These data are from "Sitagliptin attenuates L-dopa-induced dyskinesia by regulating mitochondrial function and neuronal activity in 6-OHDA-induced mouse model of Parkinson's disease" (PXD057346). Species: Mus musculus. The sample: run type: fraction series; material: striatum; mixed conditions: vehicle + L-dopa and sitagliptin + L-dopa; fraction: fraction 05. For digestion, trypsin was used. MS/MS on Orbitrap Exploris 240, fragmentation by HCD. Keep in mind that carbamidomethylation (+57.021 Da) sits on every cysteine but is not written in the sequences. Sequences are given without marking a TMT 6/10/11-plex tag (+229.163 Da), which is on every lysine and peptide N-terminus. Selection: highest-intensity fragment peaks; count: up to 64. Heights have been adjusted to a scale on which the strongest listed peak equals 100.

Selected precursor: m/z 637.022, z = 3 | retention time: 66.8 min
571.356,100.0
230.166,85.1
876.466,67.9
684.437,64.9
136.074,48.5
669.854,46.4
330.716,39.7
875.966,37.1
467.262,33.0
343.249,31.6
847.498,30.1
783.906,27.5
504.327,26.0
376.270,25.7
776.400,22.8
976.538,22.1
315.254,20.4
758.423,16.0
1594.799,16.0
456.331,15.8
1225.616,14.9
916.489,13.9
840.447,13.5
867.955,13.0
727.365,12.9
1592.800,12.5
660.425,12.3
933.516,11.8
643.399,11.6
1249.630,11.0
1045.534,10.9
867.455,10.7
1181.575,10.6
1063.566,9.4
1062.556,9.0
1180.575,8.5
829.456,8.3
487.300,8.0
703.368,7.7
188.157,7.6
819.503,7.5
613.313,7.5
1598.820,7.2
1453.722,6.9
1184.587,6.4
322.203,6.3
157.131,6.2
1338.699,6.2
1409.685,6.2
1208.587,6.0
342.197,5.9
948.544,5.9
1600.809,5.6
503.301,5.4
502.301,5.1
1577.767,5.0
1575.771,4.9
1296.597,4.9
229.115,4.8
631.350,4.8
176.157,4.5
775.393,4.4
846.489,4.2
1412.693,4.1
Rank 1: LLDLYESADRQK
P(correct): 0.99
Mods: only the fixed ones | Chemical formula: C79[13C]8H143N19[15N]2O26 | Calculated mass: 1908.0722 Da | Backbone bonds with an ion: 10 of 11 | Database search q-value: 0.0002 | Species: Mus musculus | Neutral mass: 1908.044 Da | Stretches of unproven order: A8-D9
Peak identities: 376.27 y1+; 504.33 y2+; 660.43 y3+; 330.72 y3++; 846.49 y5+; 933.52 y6+; 467.26 y6++; 1062.56 y7+; 1225.62 y8+; 613.31 y8++; 1338.70 y9+; 669.85 y9++; 1453.72 y10+; 727.37 y10++; 783.91 y11++; 343.25 b1+; 456.33 b2+; 571.36 b3+; 684.44 b4+; 847.50 b5+; 976.54 b6+; 1063.57 b7+; 1249.63 b9+; 703.37 b10++; 487.30 y2-NH3+; 643.40 y3-NH3+; 322.20 y3-NH3++; 758.42 y4-NH3+; 829.46 y5-NH3+; 916.49 y6-NH3+; 1045.53 y7-NH3+; 1208.59 y8-NH3+; 775.39 y11-NH3++; 315.25 a1+; 819.50 a5+; 948.54 a6+; 631.35 p-NH3+++; 229.12 LD internal; 342.20 LDL internal; 136.07 immonium Y; 230.17 whole tag